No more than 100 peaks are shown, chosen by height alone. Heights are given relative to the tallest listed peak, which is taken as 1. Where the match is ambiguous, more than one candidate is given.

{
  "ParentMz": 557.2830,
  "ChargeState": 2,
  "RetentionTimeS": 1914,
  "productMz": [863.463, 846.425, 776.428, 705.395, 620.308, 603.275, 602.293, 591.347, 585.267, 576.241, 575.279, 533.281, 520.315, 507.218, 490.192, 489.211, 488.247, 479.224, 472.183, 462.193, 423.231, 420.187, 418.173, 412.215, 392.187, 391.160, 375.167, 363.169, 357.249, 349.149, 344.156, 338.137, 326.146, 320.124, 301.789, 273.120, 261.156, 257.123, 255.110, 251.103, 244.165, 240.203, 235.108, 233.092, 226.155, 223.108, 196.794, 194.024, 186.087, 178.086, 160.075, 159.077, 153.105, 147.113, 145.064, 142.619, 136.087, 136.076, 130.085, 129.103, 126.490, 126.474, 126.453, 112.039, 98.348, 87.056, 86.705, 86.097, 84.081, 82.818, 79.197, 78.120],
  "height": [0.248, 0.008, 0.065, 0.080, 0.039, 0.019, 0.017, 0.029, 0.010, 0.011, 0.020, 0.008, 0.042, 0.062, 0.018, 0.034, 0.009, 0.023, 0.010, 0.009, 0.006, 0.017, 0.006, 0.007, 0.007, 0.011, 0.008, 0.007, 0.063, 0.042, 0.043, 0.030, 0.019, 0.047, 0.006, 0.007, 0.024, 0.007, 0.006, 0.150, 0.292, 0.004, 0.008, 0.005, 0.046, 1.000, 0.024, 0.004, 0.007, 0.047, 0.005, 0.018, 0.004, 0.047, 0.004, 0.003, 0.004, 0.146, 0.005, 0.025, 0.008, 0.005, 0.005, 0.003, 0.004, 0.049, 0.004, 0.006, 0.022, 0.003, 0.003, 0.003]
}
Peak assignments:
mz,ion
147.113,y1 +K
244.165,y2 +P
357.249,y3 +L
520.315,y4 +Y
591.347,y5 +A
705.395,y6 +N
776.428,y7 +A
863.463,y8 +S
251.103,b2 +SY
338.137,b3 +S
129.103,y1-H2O
130.085,y1-NH3
226.155,y2-H2O
846.425,y8-NH3
423.231,y8-H2O²⁺
233.092,b2-H2O
320.124,b3-H2O
391.160,b4-H2O
576.241,b6-H2O
223.108,a2
159.077,SA internal
186.087,AN internal
235.108,AY internal
255.110,SAN-H2O internal
257.123,ANA internal
273.120,SAN internal
344.156,SANA internal
349.149,NAY internal
420.187,ANAY internal
84.081,imm. K-NH3
86.097,imm. L/I
87.056,imm. N
136.076,imm. Y
Proposed sequence: SYSANAYLPK
Probability: 99%
Molecular formula: C51H76N12O16
Share of listed intensity explained: 84%
Bond coverage: 8 of 9
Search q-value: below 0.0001
Source protein: Glucose-methanol-choline oxidoreductase N-terminal domain-containing protein (SMACR_00180, A0A8S9A8V0)
Residues: 223-232
Stretches of unproven order: S1-Y2

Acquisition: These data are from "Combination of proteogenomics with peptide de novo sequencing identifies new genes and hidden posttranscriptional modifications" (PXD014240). The sample is from Sordaria macrospora. Sample conditions: strain: R19027 (wild type); genotype: wild type; genome: PRJNA391581; material: mycelium; time: 7 days; medium: BMM liquid medium; method: trypsin digestion, pH 8. Digest: trypsin.